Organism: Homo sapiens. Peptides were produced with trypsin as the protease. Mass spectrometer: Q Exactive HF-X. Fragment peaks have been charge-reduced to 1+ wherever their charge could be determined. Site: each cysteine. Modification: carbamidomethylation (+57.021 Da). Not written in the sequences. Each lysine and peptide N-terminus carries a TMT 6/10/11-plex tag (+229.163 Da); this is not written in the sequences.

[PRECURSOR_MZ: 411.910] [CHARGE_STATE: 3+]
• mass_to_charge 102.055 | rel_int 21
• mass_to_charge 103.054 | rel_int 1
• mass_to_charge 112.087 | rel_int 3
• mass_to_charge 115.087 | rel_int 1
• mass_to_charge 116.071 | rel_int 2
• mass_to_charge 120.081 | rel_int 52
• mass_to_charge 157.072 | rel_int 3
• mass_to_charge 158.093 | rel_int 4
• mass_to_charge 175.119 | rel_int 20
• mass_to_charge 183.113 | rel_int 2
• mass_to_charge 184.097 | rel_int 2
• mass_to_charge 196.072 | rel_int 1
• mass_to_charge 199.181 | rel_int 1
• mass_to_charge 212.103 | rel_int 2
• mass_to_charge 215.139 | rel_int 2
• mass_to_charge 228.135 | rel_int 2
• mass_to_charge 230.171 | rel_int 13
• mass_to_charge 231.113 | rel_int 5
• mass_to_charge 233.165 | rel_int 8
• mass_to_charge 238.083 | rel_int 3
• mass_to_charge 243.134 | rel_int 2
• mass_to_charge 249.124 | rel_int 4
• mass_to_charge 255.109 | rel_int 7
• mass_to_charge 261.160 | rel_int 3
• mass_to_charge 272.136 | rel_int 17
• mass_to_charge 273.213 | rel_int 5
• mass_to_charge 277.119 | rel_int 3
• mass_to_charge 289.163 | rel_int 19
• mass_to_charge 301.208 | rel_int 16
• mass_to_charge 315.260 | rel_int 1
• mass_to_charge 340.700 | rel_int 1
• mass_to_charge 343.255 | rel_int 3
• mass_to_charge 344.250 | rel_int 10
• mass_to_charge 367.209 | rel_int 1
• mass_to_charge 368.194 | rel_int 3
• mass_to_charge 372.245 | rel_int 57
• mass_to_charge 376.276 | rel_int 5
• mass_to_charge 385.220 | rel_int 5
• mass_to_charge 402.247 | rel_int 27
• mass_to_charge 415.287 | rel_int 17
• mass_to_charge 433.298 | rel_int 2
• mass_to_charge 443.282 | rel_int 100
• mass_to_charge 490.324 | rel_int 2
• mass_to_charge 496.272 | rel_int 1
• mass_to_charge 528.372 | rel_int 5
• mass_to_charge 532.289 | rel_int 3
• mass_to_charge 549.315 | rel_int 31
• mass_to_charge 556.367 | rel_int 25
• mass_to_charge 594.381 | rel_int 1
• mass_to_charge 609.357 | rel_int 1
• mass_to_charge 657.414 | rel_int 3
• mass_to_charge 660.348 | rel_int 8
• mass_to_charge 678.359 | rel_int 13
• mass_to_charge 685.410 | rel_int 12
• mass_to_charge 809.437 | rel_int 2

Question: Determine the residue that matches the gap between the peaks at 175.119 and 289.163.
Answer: The two peaks differ by 114.044; this matches asparagine (N), residue mass 114.043.

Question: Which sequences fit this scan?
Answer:
1. AAALEFLNR, 99%

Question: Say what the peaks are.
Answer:
m/z 102.055: immonium E
m/z 112.087: immonium R-NH3
m/z 120.081: immonium F
m/z 158.093: y1-NH3
m/z 175.119: y1
m/z 215.139: int. LE-CO
m/z 228.135: int. LN
m/z 230.171: cleaved tag
m/z 233.165: int. FL-CO
m/z 243.134: int. LE
m/z 249.124: int. EF-CO
m/z 261.160: int. FL
m/z 272.136: y2-NH3
m/z 273.213: a1
m/z 277.119: int. EF
m/z 289.163: y2
m/z 301.208: b1
m/z 344.250: a2
m/z 372.245: b2
m/z 385.220: y3-NH3
m/z 402.247: y3
m/z 415.287: a3
m/z 443.282: b3
m/z 528.372: a4
m/z 532.289: y4-NH3
m/z 549.315: y4
m/z 556.367: b4
m/z 657.414: a5
m/z 660.348: y5-H2O
m/z 678.359: y5
m/z 685.410: b5

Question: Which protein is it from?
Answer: Stress-induced-phosphoprotein 1 (STIP1, P31948), residues 79 to 87.

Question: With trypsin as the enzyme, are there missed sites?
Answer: Zero missed sites.

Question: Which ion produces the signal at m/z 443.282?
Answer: You are looking at b3 at m/z 443.282, which corresponds to the first 3 residues (AAA), charge 1+.

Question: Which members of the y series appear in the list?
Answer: y1, y2, y3, y4 and y5.